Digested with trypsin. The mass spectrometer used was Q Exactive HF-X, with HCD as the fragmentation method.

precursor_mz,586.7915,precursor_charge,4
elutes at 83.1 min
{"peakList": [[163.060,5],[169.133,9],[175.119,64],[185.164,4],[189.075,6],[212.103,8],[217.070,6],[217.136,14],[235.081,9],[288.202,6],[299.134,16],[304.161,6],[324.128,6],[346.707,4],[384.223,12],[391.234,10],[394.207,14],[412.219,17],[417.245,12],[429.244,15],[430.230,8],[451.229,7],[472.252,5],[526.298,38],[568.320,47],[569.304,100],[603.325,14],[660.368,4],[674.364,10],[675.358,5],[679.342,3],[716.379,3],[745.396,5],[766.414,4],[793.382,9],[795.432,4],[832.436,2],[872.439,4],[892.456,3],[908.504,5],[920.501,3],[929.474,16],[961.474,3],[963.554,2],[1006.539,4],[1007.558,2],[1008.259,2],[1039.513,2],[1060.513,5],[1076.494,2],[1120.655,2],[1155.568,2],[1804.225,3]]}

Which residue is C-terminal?
Arginine [R].

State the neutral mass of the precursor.
Multiplying (m/z − 1.00728) by 4 gives a neutral mass of 2343.137 Da.

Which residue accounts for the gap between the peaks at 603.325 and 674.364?
gap=71.039; residue=alanine (A); residue mass=71.037

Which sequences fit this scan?
IKTLGEDDPWLDDTAAWIER, very high

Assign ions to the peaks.
y1 (175.119) | y2 (304.161) | y3 (417.245) | y4 (603.325) | y5 (674.364) | y6 (745.396) | y8 (961.474) | y9 (1076.494) | b8 (872.439) | b10 (1155.568)

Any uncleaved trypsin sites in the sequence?
Total missed: 1 (after K2).

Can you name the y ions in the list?
y1, y2, y3, y4, y5, y6, y8 and y9.